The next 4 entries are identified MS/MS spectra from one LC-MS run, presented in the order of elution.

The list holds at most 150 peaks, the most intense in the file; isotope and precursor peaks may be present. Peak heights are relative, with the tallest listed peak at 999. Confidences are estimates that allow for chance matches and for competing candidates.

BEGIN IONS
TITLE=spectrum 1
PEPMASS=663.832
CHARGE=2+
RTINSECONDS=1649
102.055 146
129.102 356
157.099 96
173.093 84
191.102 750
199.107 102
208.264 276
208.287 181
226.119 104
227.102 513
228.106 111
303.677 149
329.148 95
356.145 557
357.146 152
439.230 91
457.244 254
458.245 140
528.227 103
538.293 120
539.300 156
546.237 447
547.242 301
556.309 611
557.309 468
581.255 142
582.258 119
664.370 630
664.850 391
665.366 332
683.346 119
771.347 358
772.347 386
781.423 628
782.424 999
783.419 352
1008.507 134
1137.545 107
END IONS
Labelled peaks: 102.06 immonium E; 129.10 a2+; 157.10 b2+; 173.09 y2-H2O+; 191.10 y2+; 199.11 PE-CO internal; 226.12 PGA internal; 227.10 PE internal; 228.11 PE internal iso1; 329.15 b4+; 356.15 PEE internal; 357.15 PEE internal iso1; 439.23 b5-H2O+; 457.24 b5+; 458.25 b5+ iso1; 528.23 y5-H2O+; 538.29 b6-H2O+; 546.24 y5+; 547.24 y5+ iso1; 556.31 b6+; 557.31 b6+ iso1; 581.26 PGAPEE internal; 771.35 y8+; 781.42 b9+
Rank 1: VGDGKVPGAPEETA
Confidence in the match: 0.90
Theoretical neutral mass: 1325.6463 Da | Bond coverage: 6 of 13 | Protein match: Medium/long-chain acyl-CoA thioesterase YigI (BW685_06155, A0A1R1JHA3) | Residues the ladder does not order: V1-G2, D3-G4, P7-A9, P10-E12, T13-A14

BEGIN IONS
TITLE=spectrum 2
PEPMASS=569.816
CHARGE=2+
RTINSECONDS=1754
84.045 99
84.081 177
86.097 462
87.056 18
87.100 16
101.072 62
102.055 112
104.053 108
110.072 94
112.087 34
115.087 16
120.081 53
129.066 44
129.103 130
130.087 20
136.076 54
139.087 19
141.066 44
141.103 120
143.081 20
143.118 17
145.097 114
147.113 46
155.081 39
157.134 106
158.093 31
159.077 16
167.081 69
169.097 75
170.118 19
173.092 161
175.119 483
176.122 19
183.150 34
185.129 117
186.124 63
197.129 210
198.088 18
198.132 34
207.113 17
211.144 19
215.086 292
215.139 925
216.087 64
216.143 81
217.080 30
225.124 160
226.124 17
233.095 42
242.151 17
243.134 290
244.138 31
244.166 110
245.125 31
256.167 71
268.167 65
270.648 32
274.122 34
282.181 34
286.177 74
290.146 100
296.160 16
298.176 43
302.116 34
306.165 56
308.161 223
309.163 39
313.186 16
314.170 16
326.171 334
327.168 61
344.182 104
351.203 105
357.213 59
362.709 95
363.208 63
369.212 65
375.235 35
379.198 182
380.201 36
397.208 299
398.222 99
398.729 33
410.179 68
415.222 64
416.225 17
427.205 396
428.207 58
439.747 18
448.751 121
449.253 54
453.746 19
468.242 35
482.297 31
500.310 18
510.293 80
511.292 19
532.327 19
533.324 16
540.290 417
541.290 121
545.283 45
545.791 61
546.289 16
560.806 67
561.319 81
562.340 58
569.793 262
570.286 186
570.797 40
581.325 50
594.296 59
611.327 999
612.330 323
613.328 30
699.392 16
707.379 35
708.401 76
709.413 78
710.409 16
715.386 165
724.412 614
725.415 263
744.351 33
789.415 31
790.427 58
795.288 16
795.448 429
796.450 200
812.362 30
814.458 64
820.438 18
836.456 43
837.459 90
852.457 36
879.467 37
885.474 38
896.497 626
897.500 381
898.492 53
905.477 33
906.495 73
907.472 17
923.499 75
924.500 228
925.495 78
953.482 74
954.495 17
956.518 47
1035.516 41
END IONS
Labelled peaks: 84.05 immonium E-H2O; 86.10 immonium L/I; 87.10 immonium L/I iso1; 102.06 a1+; 110.07 immonium H; 112.09 immonium R-NH3; 145.10 TA-CO internal; 155.08 TA-H2O internal; 157.13 AL-CO internal; 158.09 y1-NH3+; 173.09 TA internal; 175.12 y1+; 176.12 y1+ iso1; 185.13 AL internal; 215.14 a2+; 216.14 a2+ iso1; 225.12 b2-H2O+; 226.12 b2-H2O+ iso1; 243.13 b2+; 244.14 b2+ iso1; 256.17 ALA internal; 268.17 LTA-H2O internal; 286.18 LTA internal; 306.17 y5++; 326.17 b3-H2O+; 344.18 b3+; 357.21 TALA internal; 362.71 y6++; 363.21 y6++ iso1; 397.21 b4-H2O+; 415.22 b4+; 416.23 b4+ iso1; 439.75 y8-H2O++; 448.75 y8++; 449.25 y8++ iso1; 510.29 b5-H2O+; 511.29 b5-H2O+ iso1; 540.29 y4+; 541.29 y4+ iso1; 560.81 precursor-H2O++; 581.33 b6-H2O+; 594.30 y5-NH3+; 611.33 y5+; 612.33 y5+ iso1; 613.33 y5+ iso2; 707.38 y6-NH3+; 724.41 y6+; 725.42 y6+ iso1; 795.45 y7+; 796.45 y7+ iso1; 879.47 y8-NH3+; 896.50 y8+; 897.50 y8+ iso1
Rank 1: ELTALAVHER
Confidence in the match: 0.99
Theoretical neutral mass: 1137.6142 Da | Bond coverage: 6 of 9 | Residues the ladder does not order: E1-L2, V7-E9

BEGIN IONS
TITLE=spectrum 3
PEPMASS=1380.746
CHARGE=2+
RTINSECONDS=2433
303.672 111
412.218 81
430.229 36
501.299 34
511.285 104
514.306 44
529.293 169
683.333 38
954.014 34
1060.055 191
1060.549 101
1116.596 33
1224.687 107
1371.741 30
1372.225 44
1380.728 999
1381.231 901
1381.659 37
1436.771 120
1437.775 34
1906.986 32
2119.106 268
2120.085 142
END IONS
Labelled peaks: 412.22 b5-H2O+; 430.23 b5+; 501.30 a6+; 511.29 b6-H2O+; 514.31 y5+; 529.29 b6+; 954.01 y19++; 1060.06 y21++; 1060.55 y21++ iso1; 1116.60 y22++; 1224.69 y12+; 1371.74 precursor-H2O++; 1372.23 precursor-NH3++; 1436.77 y14+; 1437.78 y14+ iso1; 2119.11 y21+
Rank 1: TASGIVIPDAAAEKPDQGEVLAIGPGKR
Confidence in the match: 0.90
Theoretical neutral mass: 2759.4818 Da | Bond coverage: 7 of 27 | Protein match: Co-chaperonin GroES (groES, Q9ZFE1) | Residues the ladder does not order: T1-I5, P8-D9, A10-K14, P15-D16, Q17-I23, G24-R28

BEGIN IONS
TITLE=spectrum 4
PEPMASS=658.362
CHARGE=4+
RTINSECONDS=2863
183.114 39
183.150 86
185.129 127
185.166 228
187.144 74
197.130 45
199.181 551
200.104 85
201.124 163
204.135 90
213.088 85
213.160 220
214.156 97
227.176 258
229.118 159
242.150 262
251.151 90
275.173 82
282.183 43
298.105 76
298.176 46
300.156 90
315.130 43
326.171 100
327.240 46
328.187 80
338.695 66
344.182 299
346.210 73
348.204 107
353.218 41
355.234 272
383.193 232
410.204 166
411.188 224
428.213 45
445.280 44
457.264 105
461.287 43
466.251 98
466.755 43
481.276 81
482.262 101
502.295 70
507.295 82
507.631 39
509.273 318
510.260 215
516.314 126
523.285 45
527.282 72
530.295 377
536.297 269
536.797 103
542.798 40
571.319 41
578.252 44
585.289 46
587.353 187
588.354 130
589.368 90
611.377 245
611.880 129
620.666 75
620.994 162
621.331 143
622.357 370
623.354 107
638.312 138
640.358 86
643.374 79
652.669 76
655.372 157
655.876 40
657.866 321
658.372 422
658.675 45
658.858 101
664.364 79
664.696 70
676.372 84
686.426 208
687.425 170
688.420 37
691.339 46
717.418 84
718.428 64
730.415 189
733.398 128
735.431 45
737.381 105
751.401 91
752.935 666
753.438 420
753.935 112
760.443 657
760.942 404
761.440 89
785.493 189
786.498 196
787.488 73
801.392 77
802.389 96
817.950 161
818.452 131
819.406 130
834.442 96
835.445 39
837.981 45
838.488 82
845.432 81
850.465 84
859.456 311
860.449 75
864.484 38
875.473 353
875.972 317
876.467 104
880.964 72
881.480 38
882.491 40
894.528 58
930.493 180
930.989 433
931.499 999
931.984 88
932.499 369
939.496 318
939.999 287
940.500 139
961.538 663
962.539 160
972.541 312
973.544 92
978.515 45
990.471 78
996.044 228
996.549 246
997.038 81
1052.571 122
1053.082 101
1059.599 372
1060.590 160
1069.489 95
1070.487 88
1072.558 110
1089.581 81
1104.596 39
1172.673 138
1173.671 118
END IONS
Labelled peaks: 200.10 b2+; 298.11 b3-NH3+; 300.16 ADL internal; 315.13 b3+; 326.17 DPL internal; 328.19 DLV internal; 338.70 y5++; 348.20 PLH internal; 355.23 ILQ internal; 410.20 b4-H2O+; 411.19 b4-NH3+; 428.21 b4+; 466.25 y8++; 466.76 y8++ iso1; 509.27 b5-H2O+; 510.26 b5-NH3+; 527.28 b5+; 622.36 b6-H2O+; 623.35 b6-H2O+ iso1; 640.36 b6+; 676.37 y5+; 733.40 y6+; 735.43 b7-H2O+; 834.44 y7+; 835.45 y7+ iso1; 850.47 b15++; 864.48 b8-NH3+; 931.50 y8+; 932.50 y8+ iso1; 939.50 y16++; 940.00 y16++ iso1; 940.50 y16++ iso2; 1052.57 y18++; 1053.08 y18++ iso1
Rank 1: QADLVILQQDPLHVEPTGPYQLR
Confidence in the match: 0.90
Theoretical neutral mass: 2629.3864 Da | Bond coverage: 10 of 22 | Protein match: Amidohydrolase (VL15_13325, A0A0J5WU24) | Residues the ladder does not order: Q1-A2, Q8-E15, P19-R23

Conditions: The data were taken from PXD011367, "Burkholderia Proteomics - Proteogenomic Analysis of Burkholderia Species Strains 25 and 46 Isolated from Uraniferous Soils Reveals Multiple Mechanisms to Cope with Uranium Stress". Sample from Burkholderia sp. H5.7(2011). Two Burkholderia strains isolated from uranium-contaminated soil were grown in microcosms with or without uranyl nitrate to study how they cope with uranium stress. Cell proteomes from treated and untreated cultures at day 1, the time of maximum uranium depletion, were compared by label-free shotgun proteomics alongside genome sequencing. The sample: strain: SRS-46; genome: SAMN08567954; material: cells; treatment: untreated (no uranium); dose: 0 µM uranium; time: 1 day; medium: 4 M medium with 0.04% yeast extract. Proteins were cut into peptides with trypsin. Measured on Q Exactive.